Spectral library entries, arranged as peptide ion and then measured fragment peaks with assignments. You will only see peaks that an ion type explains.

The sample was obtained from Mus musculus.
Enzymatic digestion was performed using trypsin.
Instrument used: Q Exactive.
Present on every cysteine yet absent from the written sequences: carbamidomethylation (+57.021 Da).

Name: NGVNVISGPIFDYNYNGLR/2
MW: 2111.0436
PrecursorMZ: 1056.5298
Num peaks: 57
172.071 13 b2+
175.119 4 y1+
186.124 6 internal-VN-CO
214.118 13 internal-VN
243.145 5 a3+
253.130 2 b3-H2O+
254.113 5 b3-NH3+
268.165 2 internal-GPI
271.140 33 b3+
313.189 2 internal-VNV
327.202 8 internal-NVI
345.224 10 y3+
368.155 9 b4-NH3+
370.208 5 internal-GVNV
385.183 29 b4+
414.238 1 internal-NVIS
442.243 1 y4-NH3+
456.256 10 a5+
459.267 4 y4+
466.237 3 b5-H2O+
467.224 27 b5-NH3+
484.251 44 b5+
569.340 5 a6+
579.326 2 b6-H2O+
580.309 10 b6-NH3+
597.334 8 b6+
622.329 5 y5+
666.358 1 b7-H2O+
667.342 4 b7-NH3+
684.367 5 b7+
719.350 1 y6-NH3+
723.378 3 b8-H2O+
724.363 3 b8-NH3+
736.374 6 y6+
741.391 2 b8+
899.436 22 y7+
1014.464 11 y8+
1161.531 14 y9+
1274.620 2 y10+
1275.616 2 y10+ isotope
1371.669 30 y11+
1372.669 37 y11+ isotope
1428.690 39 y12+
1429.689 50 y12+ isotope
1497.720 2 y13-H2O+
1498.708 5 y13-NH3+
1515.722 76 y13+
1516.723 100 y13+ isotope
1610.787 1 y14-H2O+
1611.789 3 y14-NH3+
1628.809 38 y14+
1629.807 58 y14+ isotope
1727.875 6 y15+
1728.876 10 y15+ isotope
1824.896 2 y16-NH3+
1841.925 7 y16+
1842.914 13 y16+ isotope
Match probability: 99%

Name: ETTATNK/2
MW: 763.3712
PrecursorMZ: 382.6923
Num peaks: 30
74.061 100 immonium T
84.045 33 immonium E-H2O
84.081 23 immonium K-NH3
87.056 4 immonium N
101.108 3 immonium K
102.055 28 a1+
129.102 58 y1-H2O+
130.086 14 y1-NH3+
147.113 38 y1+
203.102 23 a2+
213.086 24 b2-H2O+
231.097 9 b2+
243.144 3 y2-H2O+
244.128 12 y2-NH3+
256.129 4 internal-TTA-H2O
258.642 29 y5-H2O++
261.155 42 y2+
267.646 15 y5++
274.140 4 internal-TTA
309.163 5 y6-H2O++
314.134 12 b3-H2O+
318.175 2 y6++
344.192 5 y3-H2O+
345.178 5 y3-NH3+
362.202 74 y3+
415.229 15 y4-H2O+
433.240 59 y4+
516.275 7 y5-H2O+
534.287 44 y5+
635.336 6 y6+
Match probability: 99%